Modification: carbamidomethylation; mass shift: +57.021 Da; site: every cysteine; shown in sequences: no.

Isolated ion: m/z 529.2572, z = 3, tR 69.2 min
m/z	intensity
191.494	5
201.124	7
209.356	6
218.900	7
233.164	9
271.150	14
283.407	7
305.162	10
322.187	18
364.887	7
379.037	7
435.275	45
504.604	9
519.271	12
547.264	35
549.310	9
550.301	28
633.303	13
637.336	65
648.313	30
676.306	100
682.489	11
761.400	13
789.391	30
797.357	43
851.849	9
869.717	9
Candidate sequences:
1. (carb)-ARFEELCSDLFR (0.85)
Monoisotopic mass: 1584.7355 Da; Intensity explained: 79%; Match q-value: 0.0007; Order not shown by the fragments: A1-R2, F3-E4, F11-R12
Identified fragments:
y2: 322.19
y3: 435.28
y4: 550.30
y5: 637.34
y6: 797.36
b2: 271.15
b4: 547.26
b5: 676.31
b6: 789.39
y2-NH3: 305.16
a4: 519.27
a5: 648.31
a6: 761.40

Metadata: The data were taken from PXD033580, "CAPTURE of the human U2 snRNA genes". Sample from Homo sapiens. Sample details: strain: HEK293 stably expressing dCas9BAP and BirA; material: crosslinked chromatin; treatment: no guide (dCas9 alone); extract: streptavidin pull-down of biotinylated dCas9 (CAPTURE). The sample was digested using trypsin. Mass spectrometer: Q Exactive. Fragmentation method: HCD.